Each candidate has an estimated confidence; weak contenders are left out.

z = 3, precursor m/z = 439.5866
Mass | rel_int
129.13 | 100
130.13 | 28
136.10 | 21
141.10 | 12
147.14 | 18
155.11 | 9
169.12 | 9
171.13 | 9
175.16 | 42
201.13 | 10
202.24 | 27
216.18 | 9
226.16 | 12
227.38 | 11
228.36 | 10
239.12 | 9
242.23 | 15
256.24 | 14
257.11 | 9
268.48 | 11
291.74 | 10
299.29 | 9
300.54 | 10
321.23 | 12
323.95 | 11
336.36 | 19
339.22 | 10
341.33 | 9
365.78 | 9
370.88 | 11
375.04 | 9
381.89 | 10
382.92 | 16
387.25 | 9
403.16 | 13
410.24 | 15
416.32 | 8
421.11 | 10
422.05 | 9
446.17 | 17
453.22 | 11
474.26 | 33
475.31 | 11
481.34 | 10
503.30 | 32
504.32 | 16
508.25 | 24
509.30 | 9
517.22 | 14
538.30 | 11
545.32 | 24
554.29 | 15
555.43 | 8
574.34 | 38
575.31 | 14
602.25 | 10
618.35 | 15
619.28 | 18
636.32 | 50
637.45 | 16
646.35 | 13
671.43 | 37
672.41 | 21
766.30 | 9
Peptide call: RVM(+15.99)AATPASLKR, 99%
Modified residues: oxidation on M3; Molecular formula: C55H101N19O16S; Precursor error: -1.1 ppm; Intensity explained: 44%; Protein's organism: Mus musculus; Observed mass: 1315.738 Da; Residues whose order the peaks leave open: R1-V2, L10-K11
Marked peaks: 175.16 (y1) | 416.32 (y3) | 503.30 (y4) | 574.34 (y5) | 671.43 (y6) | 336.36 (y6^2) | 256.24 (b2) | 403.16 (b3) | 202.24 (b3^2) | 474.26 (b4) | 545.32 (b5) | 646.35 (b6) | 323.95 (b6^2) | 239.12 (b2-17) | 129.13 (a1) | 475.31 (b4 iso1) | 575.31 (y5 iso1) | 672.41 (y6 iso1)

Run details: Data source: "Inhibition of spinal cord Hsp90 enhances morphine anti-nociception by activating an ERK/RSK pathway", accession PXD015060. Organism: Mus musculus. Spinal cord lysates (100 µg) separated by 10% SDS-PAGE, Coomassie stained, each lane cut into six slices, in-gel trypsin digestion, C18 desalting; LC-MS/MS on Orbitrap Fusion Lumos. Sample conditions: material: spinal cord lysate; extract: SDS-PAGE gel slice, in-gel trypsin digest. Measurements were performed with Orbitrap Fusion Lumos as the instrument. Fragment tolerance: 0.5 m/z.